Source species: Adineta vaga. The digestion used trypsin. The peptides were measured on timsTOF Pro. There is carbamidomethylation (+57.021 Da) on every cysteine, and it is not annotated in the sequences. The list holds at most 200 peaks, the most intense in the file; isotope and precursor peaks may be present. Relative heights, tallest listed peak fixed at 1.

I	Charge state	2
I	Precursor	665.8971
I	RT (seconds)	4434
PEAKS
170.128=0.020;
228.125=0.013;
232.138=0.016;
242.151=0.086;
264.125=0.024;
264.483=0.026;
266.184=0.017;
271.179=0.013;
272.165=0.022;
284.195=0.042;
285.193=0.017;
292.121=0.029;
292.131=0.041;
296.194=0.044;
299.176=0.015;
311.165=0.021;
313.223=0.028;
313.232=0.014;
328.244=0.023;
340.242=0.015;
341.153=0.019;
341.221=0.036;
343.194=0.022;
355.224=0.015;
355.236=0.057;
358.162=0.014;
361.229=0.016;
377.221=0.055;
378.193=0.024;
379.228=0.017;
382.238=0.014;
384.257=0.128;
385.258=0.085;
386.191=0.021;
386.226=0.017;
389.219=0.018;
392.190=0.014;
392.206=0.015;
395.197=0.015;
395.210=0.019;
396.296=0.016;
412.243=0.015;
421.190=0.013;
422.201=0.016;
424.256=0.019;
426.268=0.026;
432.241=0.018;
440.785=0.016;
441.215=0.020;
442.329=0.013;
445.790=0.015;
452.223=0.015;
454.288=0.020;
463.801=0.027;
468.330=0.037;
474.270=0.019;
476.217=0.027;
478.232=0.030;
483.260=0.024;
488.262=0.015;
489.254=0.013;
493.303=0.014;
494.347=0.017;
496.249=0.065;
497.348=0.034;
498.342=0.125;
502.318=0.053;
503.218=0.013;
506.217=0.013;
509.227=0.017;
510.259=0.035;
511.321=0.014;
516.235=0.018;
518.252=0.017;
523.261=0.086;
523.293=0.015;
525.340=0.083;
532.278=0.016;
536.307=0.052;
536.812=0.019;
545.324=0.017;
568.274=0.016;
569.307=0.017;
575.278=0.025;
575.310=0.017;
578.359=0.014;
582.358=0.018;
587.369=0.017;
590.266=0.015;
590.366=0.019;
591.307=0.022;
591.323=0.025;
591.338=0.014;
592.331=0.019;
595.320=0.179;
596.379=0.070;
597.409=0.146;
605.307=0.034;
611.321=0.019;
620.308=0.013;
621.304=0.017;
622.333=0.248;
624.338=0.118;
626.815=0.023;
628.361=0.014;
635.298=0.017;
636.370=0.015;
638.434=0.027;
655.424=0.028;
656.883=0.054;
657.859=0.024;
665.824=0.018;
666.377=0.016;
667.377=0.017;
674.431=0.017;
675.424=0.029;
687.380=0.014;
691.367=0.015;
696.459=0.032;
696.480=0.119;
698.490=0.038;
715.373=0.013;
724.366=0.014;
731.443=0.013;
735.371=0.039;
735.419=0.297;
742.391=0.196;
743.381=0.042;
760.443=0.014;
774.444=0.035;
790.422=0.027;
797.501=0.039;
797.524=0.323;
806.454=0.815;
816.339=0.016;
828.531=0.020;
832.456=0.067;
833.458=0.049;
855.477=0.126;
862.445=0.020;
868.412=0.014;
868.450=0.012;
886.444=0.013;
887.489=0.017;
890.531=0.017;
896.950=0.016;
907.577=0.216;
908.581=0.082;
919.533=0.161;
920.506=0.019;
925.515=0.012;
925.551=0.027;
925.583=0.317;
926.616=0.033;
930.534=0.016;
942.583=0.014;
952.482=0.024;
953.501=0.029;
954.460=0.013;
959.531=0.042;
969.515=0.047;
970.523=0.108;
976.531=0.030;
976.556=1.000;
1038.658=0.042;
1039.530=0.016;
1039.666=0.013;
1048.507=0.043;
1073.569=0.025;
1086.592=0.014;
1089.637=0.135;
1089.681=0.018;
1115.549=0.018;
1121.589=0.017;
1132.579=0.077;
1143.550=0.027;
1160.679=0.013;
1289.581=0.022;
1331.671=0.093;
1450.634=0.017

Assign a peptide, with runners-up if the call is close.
{"GLAIGIALVQYGR": "firm, 99%"}

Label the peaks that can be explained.
ion	m/z
y_2	232.138
y_3	395.210
y_4	523.261
y_5	622.333
y_6	735.419
y_7	806.454
y_8	919.533
y_9	976.556
y_10	1089.637
y_10++	545.324
y_11	1160.679
b_3	242.151
b_4	355.236
b_6	525.340
b_7	596.379
y_5-NH3	605.307
y_9-NH3	959.531
b_7-H2O	578.359
a_6	497.348
precursor-H2O++	656.883
internal LVQ	341.221
Probable second peptide in the scan: SGFIQTVVLLPR (2+), giving b_3 292.131, y_3 385.258, y_4 498.342, y_5 597.409, y_6 696.480, y_7 797.524, b_8 832.456, y_8 925.583